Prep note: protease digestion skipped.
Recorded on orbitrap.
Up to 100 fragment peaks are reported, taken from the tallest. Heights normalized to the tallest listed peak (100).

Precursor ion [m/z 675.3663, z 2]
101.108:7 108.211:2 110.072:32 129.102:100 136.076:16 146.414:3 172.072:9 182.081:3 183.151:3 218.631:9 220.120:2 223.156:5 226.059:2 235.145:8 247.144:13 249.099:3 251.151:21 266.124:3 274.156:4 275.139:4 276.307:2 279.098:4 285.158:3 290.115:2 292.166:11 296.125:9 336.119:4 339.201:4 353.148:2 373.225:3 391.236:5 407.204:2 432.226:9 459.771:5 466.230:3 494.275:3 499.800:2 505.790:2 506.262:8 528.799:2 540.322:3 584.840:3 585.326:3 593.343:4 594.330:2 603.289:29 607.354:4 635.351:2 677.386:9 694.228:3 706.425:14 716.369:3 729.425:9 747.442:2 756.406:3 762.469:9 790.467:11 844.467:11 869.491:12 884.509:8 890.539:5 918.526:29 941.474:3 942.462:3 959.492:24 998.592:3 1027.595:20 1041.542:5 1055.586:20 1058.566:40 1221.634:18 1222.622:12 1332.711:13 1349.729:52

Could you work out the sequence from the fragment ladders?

Precursor (2+) at m/z 675.3663: neutral mass 1348.718 Da.

y ladder from the C-terminus, baseline water + proton = 19.018:
y1 182.081: +163.063 = Y
y2 296.125: +114.044 = N
y3 353.148: +57.023 = G
y4 466.230: +113.082 = L/I
y5 603.289: +137.059 = H
y6 716.369: +113.080 = L/I
y7 844.467: +128.098 = K
y8 959.492: +115.025 = D
y9 1058.566: +99.074 = V
y10 1221.634: +163.068 = Y
MH+ - last y ion: 128.09 = K

We read the b series from the N-terminus, starting from a proton (1.007):
b2 292.166: +291.159 = a gap that could be K + Y
b3 391.236: +99.070 = V
b4 506.262: +115.026 = D
b6 747.442: +241.180 = a gap that could be K + L/I
b7 884.509: +137.067 = H

The peptide KYVDKIHIGNY is the match, with a theoretical mass of 1348.714 Da. Caveat: nothing in these steps tells L from I.

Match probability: 99%
Interpreted peaks:
mz,ion
101.11,a1
110.07,immonium H
136.08,immonium Y
182.08,y1
274.16,b2-18
275.14,b2-17
279.10,y2-17
285.16,int IGN
292.17,b2
296.13,y2
336.12,y3-17
353.15,y3
373.23,b3-18
391.24,b3
466.23,y4
494.28,int DKIH
506.26,b4
603.29,y5
716.37,y6
729.43,b6-18
747.44,b6
844.47,y7
884.51,b7
941.47,y8-18
942.46,y8-17
959.49,y8
1041.54,y9-17
1058.57,y9
1221.63,y10
1349.73,precursor